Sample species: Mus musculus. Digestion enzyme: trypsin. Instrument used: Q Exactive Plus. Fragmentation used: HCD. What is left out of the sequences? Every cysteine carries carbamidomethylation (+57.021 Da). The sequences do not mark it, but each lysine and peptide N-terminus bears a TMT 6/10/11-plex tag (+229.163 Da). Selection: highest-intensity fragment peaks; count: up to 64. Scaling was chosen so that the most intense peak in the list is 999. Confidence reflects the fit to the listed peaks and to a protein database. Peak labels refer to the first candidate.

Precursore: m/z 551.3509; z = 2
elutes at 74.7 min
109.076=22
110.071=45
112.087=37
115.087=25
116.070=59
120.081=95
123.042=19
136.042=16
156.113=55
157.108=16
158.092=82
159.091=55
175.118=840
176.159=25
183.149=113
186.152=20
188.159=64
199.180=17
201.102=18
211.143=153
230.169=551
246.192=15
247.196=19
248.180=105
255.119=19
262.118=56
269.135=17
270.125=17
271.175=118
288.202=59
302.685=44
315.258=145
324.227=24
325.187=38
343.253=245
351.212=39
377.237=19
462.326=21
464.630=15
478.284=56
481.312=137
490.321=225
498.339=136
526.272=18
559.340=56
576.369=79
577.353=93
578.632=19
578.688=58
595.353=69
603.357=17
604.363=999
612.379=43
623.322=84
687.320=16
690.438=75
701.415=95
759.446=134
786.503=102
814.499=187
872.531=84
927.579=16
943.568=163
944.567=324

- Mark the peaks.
  175.118 -> y_1, 288.202 -> y_2, 498.339 -> y_4, 612.379 -> y_5, 759.446 -> y_6, 343.253 -> b_1, 490.321 -> b_2, 604.363 -> b_3, 701.415 -> b_4, 814.499 -> b_5, 927.579 -> b_6, 157.108 -> y_1-H2O, 158.092 -> y_1-NH3, 271.175 -> y_2-NH3, 481.312 -> y_4-NH3, 595.353 -> y_5-NH3, 315.258 -> a_1, 462.326 -> a_2, 576.369 -> a_3, 786.503 -> a_5, 183.149 -> int PL-CO, 211.143 -> int PL, 262.118 -> int FN, 324.227 -> int PLI, 325.187 -> int NPL, 112.087 -> imm(R-NH3), 120.081 -> imm(F), 230.169 -> tag ion

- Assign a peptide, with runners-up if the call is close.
  LFNPLIR - near certain, 99%

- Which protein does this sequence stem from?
  PAX3- and PAX7-binding protein 1 (Paxbp1, P58501), residues 627 to 633.

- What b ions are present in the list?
  b1, b2, b3, b4, b5 and b6.